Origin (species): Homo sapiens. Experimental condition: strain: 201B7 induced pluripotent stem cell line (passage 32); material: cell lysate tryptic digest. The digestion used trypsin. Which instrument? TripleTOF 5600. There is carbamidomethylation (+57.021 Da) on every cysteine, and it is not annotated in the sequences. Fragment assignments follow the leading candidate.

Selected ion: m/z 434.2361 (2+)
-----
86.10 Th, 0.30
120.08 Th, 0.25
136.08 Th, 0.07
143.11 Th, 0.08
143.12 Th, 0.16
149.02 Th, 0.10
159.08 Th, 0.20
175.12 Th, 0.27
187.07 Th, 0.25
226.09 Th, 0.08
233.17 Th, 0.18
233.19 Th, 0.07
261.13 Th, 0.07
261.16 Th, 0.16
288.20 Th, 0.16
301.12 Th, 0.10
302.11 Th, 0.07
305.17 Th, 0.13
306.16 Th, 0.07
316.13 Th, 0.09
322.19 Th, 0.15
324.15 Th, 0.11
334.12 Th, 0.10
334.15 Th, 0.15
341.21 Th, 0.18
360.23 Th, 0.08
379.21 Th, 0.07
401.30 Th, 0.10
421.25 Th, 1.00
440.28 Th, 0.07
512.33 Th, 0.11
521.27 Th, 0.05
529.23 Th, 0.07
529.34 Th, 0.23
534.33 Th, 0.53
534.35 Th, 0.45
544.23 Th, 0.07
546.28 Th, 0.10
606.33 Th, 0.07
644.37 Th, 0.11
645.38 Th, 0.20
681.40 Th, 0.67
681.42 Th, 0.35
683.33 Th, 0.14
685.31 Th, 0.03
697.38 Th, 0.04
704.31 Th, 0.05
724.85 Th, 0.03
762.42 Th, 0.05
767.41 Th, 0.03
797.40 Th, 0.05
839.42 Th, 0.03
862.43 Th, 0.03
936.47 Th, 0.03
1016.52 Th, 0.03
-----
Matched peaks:
175.12 → y1
322.19 → y2
421.25 → y3
534.35 → y4
681.42 → y5
341.21 → y5++
187.07 → b2
334.15 → b3
546.28 → b5
305.17 → y2-NH3
316.13 → b3-H2O
159.08 → a2
233.17 → int. FL-CO
261.16 → int. FL
86.10 → imm L/I
120.08 → imm F
Best hit: DAFLVFR
Estimated probability: 99%
Mods: none; Molecular formula: C42H62N10O10; Calculated monoisotopic mass: 866.4650 Da; Intensity explained: 50%; Bonds covered: 5 of 6; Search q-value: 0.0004; Observed mass: 866.458 Da